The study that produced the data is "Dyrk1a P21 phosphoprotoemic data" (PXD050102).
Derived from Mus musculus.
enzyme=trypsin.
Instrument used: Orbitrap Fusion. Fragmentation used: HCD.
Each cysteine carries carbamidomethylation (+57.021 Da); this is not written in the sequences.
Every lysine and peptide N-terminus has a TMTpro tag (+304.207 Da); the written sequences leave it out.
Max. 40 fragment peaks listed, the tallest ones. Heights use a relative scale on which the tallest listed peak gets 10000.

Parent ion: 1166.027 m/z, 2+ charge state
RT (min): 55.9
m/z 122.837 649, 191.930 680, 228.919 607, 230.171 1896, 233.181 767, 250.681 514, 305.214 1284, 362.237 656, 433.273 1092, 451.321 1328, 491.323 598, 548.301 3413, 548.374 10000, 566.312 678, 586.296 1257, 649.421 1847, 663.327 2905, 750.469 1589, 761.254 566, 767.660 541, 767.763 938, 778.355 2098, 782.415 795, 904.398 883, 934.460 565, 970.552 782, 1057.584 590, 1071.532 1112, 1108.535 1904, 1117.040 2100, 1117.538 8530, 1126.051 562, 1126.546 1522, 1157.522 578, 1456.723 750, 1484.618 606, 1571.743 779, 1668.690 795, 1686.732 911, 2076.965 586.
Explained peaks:
451.321	y1
548.374	y2
649.421	y3
750.469	y4
970.552	y6
1057.584	y7
362.237	b1
433.273	b2
548.301	b3
1456.723	y12-H3PO4
1571.743	y13-H3PO4
904.398	b7-NH3
1117.040	precursor-H3PO4++
1157.522	precursor-NH3++
305.214	cleaved tag
Matches:
1. GADNDGSGS[Phospho]ESGYTTPK | weak
2. GADNDGS[Phospho]GSESGYTTPK | very weak
Source protein: FMR1-interacting protein NUFIP2 (Nufip2, Q5F2E7); Organism: Mus musculus